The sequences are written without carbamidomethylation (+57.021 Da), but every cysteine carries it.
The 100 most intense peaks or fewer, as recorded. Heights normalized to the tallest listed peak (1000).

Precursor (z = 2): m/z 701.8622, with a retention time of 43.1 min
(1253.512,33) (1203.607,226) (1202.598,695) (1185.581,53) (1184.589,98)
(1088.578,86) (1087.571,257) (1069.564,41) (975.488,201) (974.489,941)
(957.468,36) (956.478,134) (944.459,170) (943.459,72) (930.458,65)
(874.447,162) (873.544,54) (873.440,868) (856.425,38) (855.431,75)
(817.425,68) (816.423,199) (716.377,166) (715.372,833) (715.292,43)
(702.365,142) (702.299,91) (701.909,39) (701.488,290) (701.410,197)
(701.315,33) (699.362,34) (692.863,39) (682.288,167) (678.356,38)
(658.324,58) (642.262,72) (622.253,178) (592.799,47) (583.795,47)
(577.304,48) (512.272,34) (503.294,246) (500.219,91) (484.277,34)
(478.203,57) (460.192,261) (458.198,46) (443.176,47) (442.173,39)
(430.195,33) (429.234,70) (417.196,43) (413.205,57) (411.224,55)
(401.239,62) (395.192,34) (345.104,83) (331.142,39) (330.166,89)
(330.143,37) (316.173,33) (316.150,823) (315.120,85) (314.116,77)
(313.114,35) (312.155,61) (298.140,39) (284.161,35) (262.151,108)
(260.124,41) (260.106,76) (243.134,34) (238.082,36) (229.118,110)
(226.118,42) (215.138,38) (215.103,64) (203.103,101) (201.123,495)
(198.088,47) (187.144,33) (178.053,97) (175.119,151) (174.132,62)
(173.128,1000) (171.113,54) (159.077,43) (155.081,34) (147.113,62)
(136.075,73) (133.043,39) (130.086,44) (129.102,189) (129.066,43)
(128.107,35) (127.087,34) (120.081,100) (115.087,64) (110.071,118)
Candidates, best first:
1) TVDLTGTPDQISR (high, 99%)
PTMs: none
Chemical formula: C58H99N17O23
Error: -0.1 ppm
Backbone bonds with an ion: 9 of 12
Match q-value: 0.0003
Observed mass: 1401.710 Da
Peak labels:
173.128 a2
974.489 y9
873.440 y8
715.372 y6
316.150 b3
1202.598 y11
201.123 b2
1087.571 y10
503.294 y4
1203.607 y11 isotope
975.488 y9 isotope
816.423 y7
716.377 y6 isotope
874.447 y8 isotope
175.119 y1
956.478 y9-H2O
229.118 internal-DL
262.151 y2
1184.589 y11-H2O
330.166 internal-DLT
1088.578 y10 isotope
855.431 y8-H2O
429.234 b4
817.425 y7 isotope
215.103 internal-VD
174.132 a2 isotope
401.239 a4
312.155 internal-DLT-H2O
411.224 b4-H2O
592.799 y11-H2O 2+
159.077 internal-TG
1069.564 y10-H2O
260.124 internal-TGT
298.140 b3-H2O
215.138 internal-LT
957.468 y9-NH3
512.272 b5-H2O
187.144 internal-LT-CO

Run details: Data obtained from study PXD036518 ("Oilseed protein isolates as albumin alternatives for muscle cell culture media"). Sample conditions: organism: Brassica napus; material: rapeseed protein isolate; extract: alkaline extraction, acid precipitation, soluble at pH 7.2, ultrafiltration 3 kDa. The digestion used trypsin. The fragmentation method was HCD, and the measurements were made on Orbitrap Exploris 480.